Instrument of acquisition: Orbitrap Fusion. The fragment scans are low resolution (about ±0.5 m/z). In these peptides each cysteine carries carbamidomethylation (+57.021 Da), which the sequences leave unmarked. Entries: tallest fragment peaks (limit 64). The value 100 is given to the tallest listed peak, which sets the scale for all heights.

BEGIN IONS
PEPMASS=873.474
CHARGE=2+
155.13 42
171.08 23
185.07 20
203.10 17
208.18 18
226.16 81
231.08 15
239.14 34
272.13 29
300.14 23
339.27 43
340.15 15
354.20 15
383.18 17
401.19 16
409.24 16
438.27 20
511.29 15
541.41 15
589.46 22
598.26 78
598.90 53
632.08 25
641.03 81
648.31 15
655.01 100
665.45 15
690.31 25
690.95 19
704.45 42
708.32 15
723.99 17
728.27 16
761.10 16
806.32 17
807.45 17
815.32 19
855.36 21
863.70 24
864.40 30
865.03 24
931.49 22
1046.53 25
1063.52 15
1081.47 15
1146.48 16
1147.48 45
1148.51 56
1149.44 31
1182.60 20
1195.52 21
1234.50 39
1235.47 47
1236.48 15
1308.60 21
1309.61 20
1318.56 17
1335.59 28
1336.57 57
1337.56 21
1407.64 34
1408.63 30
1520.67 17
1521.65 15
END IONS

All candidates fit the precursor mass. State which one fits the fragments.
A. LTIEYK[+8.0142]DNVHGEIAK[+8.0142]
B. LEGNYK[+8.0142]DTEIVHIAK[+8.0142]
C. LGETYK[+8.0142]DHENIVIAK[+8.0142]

LGETYK[+8.0142]DHENIVIAK[+8.0142], listed as C. Ion matches (b and y): 8 for A, 10 for B and 23 for C.

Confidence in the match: 99%
Assigned peaks: 155.13 = y1 | 171.08 = b2 | 208.18 = y2-H2O | 226.16 = y2 | 272.13 = a3 | 300.14 = b3 | 339.27 = y3 | 383.18 = b4-H2O | 401.19 = b4 | 438.27 = y4 | 541.41 = b9^2 | 598.26 = b10^2 | 655.01 = b11^2 | 665.45 = y6 | 704.45 = b12^2 | 723.99 = y12^2 | 761.10 = b13^2 | 815.32 = b7 | 864.40 = precursor-H2O^2 | 931.49 = y8 | 1046.53 = y9 | 1063.52 = b9-H2O | 1081.47 = b9 | 1182.60 = y10 | 1195.52 = b10 | 1308.60 = b11 | 1309.61 = b11 13C | 1407.64 = b12 | 1408.63 = b12 13C | 1520.67 = b13 | 1521.65 = b13 13C